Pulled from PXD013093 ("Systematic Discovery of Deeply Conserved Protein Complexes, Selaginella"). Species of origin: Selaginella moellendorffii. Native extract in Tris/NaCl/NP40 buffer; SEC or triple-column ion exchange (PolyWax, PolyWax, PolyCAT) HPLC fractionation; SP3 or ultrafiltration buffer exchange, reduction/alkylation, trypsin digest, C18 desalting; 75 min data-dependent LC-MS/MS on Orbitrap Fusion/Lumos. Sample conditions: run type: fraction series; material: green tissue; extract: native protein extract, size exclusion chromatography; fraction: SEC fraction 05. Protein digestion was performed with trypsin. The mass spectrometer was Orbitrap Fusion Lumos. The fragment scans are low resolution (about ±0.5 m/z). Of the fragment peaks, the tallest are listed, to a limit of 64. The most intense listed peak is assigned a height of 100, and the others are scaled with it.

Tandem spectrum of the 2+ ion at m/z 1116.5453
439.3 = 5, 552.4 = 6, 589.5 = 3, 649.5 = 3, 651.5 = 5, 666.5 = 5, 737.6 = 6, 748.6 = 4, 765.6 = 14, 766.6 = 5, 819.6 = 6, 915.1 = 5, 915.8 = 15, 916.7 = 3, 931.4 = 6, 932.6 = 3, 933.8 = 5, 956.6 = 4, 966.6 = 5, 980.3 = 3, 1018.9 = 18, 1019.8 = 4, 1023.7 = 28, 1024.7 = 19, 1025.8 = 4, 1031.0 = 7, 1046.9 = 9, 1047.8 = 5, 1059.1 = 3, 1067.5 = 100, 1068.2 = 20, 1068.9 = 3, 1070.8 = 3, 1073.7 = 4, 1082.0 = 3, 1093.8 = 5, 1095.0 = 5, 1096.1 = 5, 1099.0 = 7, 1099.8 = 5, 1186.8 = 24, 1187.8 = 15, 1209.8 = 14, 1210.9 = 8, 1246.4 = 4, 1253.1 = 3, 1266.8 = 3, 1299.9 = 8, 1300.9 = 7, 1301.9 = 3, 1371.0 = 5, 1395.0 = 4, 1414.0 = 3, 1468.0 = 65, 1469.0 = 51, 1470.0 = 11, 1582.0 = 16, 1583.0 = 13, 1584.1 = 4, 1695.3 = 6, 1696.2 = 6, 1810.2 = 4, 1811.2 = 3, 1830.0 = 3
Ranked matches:
  VPPEDLNPALYGFTEADLDR | high, 99%
Chemical formula: C100H150N24O34 | Calculated mass: 2231.0746 Da | Error: +0.6 ppm | Bonds covered: 12 of 19
Peak labels: y19++ (1067.5), y13 (1468.0), y13 isotope (1469.0), y9 (1023.7), y10 (1186.8), y9 isotope (1024.7), y18++ (1018.9), y14 (1582.0), y10 isotope (1187.8), b11 (1209.8), b7 (765.6), y14 isotope (1583.0), b10 (1046.9), b11 isotope (1210.9), y11 (1299.9), y11 isotope (1300.9), a7 (737.6), y7 (819.6), b7 isotope (766.6), b10 isotope (1047.8), y8 (966.6), y12 (1371.0), b9 (933.8), b6 (651.5), b7-NH3 (748.6), b13 (1414.0), b12 (1266.8), b17 (1830.0), y5 (589.5)